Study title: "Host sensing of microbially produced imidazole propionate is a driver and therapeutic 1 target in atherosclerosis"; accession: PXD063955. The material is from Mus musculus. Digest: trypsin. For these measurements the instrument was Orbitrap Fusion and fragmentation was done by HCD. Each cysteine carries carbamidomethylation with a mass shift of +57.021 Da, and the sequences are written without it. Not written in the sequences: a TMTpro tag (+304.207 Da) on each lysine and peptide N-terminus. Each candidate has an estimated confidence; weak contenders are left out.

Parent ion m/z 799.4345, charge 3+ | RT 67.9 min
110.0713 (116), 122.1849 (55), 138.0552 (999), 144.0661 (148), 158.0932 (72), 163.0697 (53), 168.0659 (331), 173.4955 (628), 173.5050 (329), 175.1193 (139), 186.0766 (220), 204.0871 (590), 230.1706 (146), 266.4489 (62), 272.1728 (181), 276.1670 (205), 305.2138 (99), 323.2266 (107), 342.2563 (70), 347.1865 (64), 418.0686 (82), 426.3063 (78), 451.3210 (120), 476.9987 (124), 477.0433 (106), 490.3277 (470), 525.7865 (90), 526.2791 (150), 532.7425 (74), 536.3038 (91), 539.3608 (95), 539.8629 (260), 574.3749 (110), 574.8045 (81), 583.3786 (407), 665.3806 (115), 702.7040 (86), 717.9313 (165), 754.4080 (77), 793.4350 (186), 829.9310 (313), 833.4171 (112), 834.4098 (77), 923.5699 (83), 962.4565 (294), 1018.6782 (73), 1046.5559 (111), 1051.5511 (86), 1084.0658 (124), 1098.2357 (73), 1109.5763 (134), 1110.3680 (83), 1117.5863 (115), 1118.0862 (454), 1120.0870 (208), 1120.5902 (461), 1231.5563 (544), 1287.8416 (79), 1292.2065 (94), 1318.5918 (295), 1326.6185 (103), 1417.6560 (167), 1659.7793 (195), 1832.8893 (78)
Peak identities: y1 +R at 175.1193, y2 +T at 276.1670, y7 at 833.4171, y8 +E at 962.4565, y11 +PGD at 1231.5563, y12 +S at 1318.5918, y13 +V at 1417.6560, y15 +LE at 1659.7793, b3 2+ +KLE at 490.3277, b4 2+ +V at 539.8629, b5 2+ +S at 583.3786, b8 2+ +PGD at 717.9313, y1-NH3 at 158.0932, b5-H2O 2+ at 574.3749, p-H2O 3+ at 793.4350, whole tag at 305.2138
Leading candidate: KLEVSPGDEQSNVETR
Confidence in the match: confident
Mods: only the fixed ones
Formula: C89[13C]14H172N24[15N]4O36
Share of listed intensity explained: 31%
Protein: Guanine nucleotide-binding protein-like 3 (Gnl3, Q8CI11)
Neutral mass: 2395.282 Da
Stretches of unproven order: L2-E3, P6-D8, Q10-E14